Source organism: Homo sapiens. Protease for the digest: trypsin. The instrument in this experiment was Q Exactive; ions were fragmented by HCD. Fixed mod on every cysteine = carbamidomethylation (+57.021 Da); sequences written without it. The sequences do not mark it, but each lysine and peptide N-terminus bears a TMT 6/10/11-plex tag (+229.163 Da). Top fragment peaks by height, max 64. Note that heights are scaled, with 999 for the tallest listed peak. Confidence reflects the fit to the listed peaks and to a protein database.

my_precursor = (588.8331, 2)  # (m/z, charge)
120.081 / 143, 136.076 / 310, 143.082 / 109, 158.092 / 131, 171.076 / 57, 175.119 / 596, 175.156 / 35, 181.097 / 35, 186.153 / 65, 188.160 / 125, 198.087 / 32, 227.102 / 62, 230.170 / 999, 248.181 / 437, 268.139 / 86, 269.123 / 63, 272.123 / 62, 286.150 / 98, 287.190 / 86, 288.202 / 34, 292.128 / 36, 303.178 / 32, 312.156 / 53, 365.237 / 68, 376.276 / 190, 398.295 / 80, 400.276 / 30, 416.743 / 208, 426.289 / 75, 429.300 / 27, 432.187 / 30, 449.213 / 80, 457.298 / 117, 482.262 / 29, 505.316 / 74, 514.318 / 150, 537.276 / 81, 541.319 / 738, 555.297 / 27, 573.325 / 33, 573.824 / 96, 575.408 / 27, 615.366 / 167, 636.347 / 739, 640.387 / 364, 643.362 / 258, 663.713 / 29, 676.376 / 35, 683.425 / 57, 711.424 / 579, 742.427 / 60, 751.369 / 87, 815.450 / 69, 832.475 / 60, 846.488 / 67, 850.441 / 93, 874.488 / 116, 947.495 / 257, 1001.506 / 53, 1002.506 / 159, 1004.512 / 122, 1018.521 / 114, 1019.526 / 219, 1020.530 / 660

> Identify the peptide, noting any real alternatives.
  PVDVAYQR [0.99]

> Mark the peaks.
175.119 y1, 303.178 y2, 537.276 y4, 636.347 y5, 751.369 y6, 850.441 y7, 426.289 b2, 541.319 b3, 640.387 b4, 711.424 b5, 874.488 b6, 158.092 y1-NH3, 286.150 y2-NH3, 449.213 y3-NH3, 398.295 a2, 683.425 a5, 846.488 a6, 292.128 int. YQ, 136.076 Imm-Y, 230.170 intact tag

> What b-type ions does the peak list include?
b2, b3, b4, b5 and b6.

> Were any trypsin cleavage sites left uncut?
The peptide contains none.

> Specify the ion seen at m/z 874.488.
The peak at m/z 874.488 comes from b6, that is, the first 6 residues (PVDVAY), charge 1+.

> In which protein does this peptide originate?
Plectin (PLEC, Q15149), residues 3621 to 3628; the same sequence is also encoded elsewhere (other genes: 1).